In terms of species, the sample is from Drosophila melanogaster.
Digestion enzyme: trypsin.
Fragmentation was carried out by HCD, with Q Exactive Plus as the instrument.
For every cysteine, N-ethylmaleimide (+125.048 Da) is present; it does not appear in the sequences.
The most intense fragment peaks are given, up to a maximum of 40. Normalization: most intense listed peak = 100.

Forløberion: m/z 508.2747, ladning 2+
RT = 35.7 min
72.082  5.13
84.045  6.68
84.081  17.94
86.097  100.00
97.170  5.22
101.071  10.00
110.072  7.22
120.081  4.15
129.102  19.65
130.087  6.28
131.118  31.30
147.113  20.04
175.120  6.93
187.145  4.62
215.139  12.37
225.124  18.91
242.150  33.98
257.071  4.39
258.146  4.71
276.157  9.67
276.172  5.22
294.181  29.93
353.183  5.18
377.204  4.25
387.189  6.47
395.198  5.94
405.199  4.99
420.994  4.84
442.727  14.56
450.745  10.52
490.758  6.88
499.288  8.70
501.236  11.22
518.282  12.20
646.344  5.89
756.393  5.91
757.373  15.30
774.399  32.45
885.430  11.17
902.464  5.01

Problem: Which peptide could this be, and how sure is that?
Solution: LQQQLEQ(+0.98)K (near certain)

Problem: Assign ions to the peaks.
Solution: 84.045 (imm(E-H2O)); 84.081 (imm(K-NH3)); 86.097 (imm(L/I)); 101.071 (imm(Q)); 129.102 (y1-H2O); 130.087 (y1-NH3); 147.113 (y1); 225.124 (b2-NH3); 242.150 (b2); 258.146 (y2-H2O); 276.157 (y2); 353.183 (b3-NH3); 387.189 (y3-H2O); 405.199 (y3); 442.727 (y7-H2O++); 518.282 (y4); 646.344 (y5); 756.393 (y6-H2O); 757.373 (y6-NH3); 774.399 (y6); 885.430 (y7-NH3); 902.464 (y7)

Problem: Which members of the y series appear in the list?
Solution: y1, y2, y3, y4, y5, y6 and y7.

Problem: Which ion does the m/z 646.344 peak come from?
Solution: The ion y5 accounts for m/z 646.344: the last 5 residues (QLEQK), charge 1+.